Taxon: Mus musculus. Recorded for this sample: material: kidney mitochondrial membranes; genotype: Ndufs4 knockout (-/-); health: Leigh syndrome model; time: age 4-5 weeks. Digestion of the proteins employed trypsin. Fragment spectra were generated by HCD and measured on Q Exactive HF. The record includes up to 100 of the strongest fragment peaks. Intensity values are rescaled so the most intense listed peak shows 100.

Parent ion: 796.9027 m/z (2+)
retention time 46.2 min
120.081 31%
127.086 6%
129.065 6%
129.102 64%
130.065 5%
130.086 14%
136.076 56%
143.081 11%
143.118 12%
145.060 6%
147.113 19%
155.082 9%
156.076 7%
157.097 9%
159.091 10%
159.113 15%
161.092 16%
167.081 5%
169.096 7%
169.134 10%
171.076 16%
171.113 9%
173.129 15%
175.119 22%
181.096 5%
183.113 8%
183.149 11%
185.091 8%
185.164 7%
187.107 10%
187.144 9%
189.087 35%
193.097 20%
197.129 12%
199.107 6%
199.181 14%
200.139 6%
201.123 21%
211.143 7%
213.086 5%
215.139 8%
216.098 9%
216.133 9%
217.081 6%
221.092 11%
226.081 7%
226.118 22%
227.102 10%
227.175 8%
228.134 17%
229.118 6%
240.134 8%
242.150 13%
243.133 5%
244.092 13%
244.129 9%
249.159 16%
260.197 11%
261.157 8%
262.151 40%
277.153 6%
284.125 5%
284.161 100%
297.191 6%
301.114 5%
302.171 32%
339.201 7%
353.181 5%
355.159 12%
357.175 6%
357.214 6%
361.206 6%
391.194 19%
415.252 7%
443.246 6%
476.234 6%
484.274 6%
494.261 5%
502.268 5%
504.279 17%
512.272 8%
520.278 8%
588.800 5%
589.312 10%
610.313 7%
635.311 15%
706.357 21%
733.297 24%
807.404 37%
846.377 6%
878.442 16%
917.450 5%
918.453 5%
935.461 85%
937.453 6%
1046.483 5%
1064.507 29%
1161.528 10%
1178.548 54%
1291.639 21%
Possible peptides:
1. TSILNEGATAMLESR, probability 99%
Modified residues: none; Calculated monoisotopic mass: 1591.7876 Da; Error: +2.1 ppm; Share of listed intensity explained: 54%; Bond coverage: 12 of 14; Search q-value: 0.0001; Organism: Mus musculus; Neutral mass: 1591.791 Da; Peptide ends: one end was not made by the enzyme; Order not shown by the fragments: T1-S2, A10-M11
Fragment matches: 175.12 [y1] | 262.15 [y2] | 391.19 [y3] | 504.28 [y4] | 706.36 [y6] | 807.40 [y7] | 878.44 [y8] | 935.46 [y9] | 1064.51 [y10] | 1178.55 [y11] | 1291.64 [y12] | 189.09 [b2] | 302.17 [b3] | 415.25 [b4] | 917.45 [y9-H2O] | 1161.53 [y11-NH3] | 171.08 [b2-H2O] | 284.16 [b3-H2O] | 512.27 [b5-NH3] | 161.09 [a2] | 129.07 [internal GA] | 173.13 [internal SI-CO] | 183.11 [internal SI-H2O] | 199.18 [internal IL-CO] | 200.14 [internal LN-CO] | 201.12 [internal SI] | 215.14 [internal LE-CO] | 216.10 [internal NE-CO] | 217.08 [internal ES] | 226.08 [internal NE-H2O] | 226.12 [internal ATA-H2O] | 227.18 [internal IL] | 228.13 [internal LN] | 243.13 [internal LE] | 244.09 [internal NE] | 244.13 [internal ATA] | 301.11 [internal NEG] | 357.18 [internal LNE] | 918.45 [y9-H2O iso1]